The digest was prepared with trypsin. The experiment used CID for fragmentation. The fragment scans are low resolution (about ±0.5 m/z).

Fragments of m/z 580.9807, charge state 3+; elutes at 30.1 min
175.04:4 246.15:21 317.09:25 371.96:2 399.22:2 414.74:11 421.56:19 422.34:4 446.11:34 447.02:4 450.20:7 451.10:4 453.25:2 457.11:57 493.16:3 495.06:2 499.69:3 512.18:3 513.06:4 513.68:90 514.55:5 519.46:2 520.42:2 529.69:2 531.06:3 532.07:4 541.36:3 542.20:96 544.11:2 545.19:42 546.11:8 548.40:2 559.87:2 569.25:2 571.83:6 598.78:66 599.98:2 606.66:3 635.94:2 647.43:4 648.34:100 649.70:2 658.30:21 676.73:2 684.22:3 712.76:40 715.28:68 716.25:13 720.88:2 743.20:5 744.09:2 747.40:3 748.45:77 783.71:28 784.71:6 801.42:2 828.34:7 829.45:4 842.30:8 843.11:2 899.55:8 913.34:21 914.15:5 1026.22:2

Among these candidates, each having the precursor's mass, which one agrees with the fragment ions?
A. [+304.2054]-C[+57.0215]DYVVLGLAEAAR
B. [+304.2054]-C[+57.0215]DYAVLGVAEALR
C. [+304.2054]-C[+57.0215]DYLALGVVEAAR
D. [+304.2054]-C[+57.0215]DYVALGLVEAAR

Choose D, [+304.2054]-C[+57.0215]DYVALGLVEAAR. Matching b and y ions: 9 for A, 9 for B, 7 for C and 16 for D.

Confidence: firm
Identified fragments:
* 648.34 = b(9)(2+)
* 542.20 = b(7)(2+)
* 513.68 = b(6)(2+)
* 748.45 = b(11)(2+)
* 715.28 = y(7) or a(3)
* 598.78 = b(8)(2+)
* 457.11 = b(5)(2+)
* 545.19 = y(5)
* 712.76 = b(10)(2+)
* 446.11 = y(4)
* 783.71 = b(12)(2+)
* 317.09 = y(3)
* 246.15 = y(2)
* 658.30 = y(6)
* 913.34 = b(5)
* 421.56 = b(4)(2+)
* 414.74 = y(8)(2+)
* 546.11 = y(5)+i
* 899.55 = y(9)
* 842.30 = b(4)
* 828.34 = y(8)
* 450.20 = y(9)(2+)
* 914.15 = b(5)+i
* 743.20 = b(3)
* 175.04 = y(1)
* 829.45 = y(8)+i
* 447.02 = y(4)+i
* 499.69 = y(10)(2+)
* 744.09 = b(3)+i
* 843.11 = b(4)+i